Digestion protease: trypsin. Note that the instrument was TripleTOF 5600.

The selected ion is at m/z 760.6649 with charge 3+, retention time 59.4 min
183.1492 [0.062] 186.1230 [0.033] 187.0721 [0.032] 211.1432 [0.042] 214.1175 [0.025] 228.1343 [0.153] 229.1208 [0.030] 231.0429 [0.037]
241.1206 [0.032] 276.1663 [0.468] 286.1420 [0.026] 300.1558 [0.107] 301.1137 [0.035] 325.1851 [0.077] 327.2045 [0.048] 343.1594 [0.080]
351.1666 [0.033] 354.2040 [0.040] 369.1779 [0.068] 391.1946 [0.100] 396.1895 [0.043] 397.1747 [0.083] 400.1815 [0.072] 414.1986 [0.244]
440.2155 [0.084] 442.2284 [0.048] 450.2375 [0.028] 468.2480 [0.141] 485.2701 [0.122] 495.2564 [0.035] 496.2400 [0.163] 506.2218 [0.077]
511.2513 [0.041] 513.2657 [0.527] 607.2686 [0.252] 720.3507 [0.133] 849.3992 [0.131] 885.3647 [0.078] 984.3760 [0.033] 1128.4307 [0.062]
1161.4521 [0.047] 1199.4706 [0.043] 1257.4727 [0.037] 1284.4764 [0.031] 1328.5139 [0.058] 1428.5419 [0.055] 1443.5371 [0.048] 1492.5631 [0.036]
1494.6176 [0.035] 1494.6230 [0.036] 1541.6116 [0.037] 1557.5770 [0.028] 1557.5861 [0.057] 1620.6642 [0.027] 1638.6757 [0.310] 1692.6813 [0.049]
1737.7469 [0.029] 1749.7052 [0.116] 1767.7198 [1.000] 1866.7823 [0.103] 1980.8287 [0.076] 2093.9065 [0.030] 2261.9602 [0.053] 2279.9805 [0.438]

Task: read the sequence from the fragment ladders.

For the precursor at m/z 760.6649 in charge state 3+, the neutral mass is 2278.973 Da.

y ladder from the C-terminus, baseline water + proton = 19.018:
y2 276.1663: +257.1485 = perhaps E + K, or R + T (order unknown)
y3 391.1946: +115.0283 = D
y4 506.2218: +115.0272 = D
y5 607.2686: +101.0468 = T
y6 720.3507: +113.0821 = L/I
y7 849.3992: +129.0485 = E
y8 1257.4727: +408.0735 = C(+305.07)
y9 1328.5139: +71.0412 = A
y10 1443.5371: +115.0232 = D
y11 1557.5770: +114.0399 = N
y13 1767.7198: +210.1428 = perhaps L/I + P (order unknown)
y14 1866.7823: +99.0625 = V
y15 1980.8287: +114.0464 = N
y16 2093.9065: +113.0778 = L/I
MH+ - last y ion: 186.07 = perhaps W, or A + D, or E + G (order unknown)

b series read N-terminus first; origin at a proton (1.007):
b ion 187.0721: +186.0648 = perhaps W, or A + D, or E + G (order unknown)
b ion 300.1558: +113.0837 = L/I
b ion 414.1986: +114.0428 = N
b ion 513.2657: +99.0671 = V

Partial sequence: (186.0648 Da)LNV(210.1428 Da)NDAC[+305.0682]ELTDD(257.1485 Da). Each L may be isoleucine.

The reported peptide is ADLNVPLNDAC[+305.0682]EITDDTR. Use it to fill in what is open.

186.0648: AD, 186.064 by calculation
210.1428: PL, 210.137 by calculation
257.1485: TR, 257.149 by calculation
The whole peptide comes to 2278.968 Da, against 2278.973 measured.

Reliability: 0.90
Ions assigned: 276.17 -> y2; 391.19 -> y3; 506.22 -> y4; 607.27 -> y5; 720.35 -> y6; 849.40 -> y7; 1257.47 -> y8; 1328.51 -> y9; 1443.54 -> y10; 1557.58 -> y11; 1767.72 -> y13; 1866.78 -> y14; 1980.83 -> y15; 2093.91 -> y16; 187.07 -> b2; 300.16 -> b3; 414.20 -> b4; 513.27 -> b5; 1749.71 -> y13-H2O; 396.19 -> b4-H2O; 397.17 -> b4-NH3; 495.26 -> b5-H2O; 496.24 -> b5-NH3; 485.27 -> a5; 2279.98 -> parent; 183.15 -> int(PL-CO); 186.12 -> int(NV-CO); 211.14 -> int(PL); 214.12 -> int(NV); 228.13 -> int(LN); 229.12 -> int(DL); 301.11 -> int(NDA); 325.19 -> int(PLN); 327.20 -> int(LNV); 343.16 -> int(DLN); 440.22 -> int(PLND); 442.23 -> int(DLNV); 511.25 -> int(PLNDA)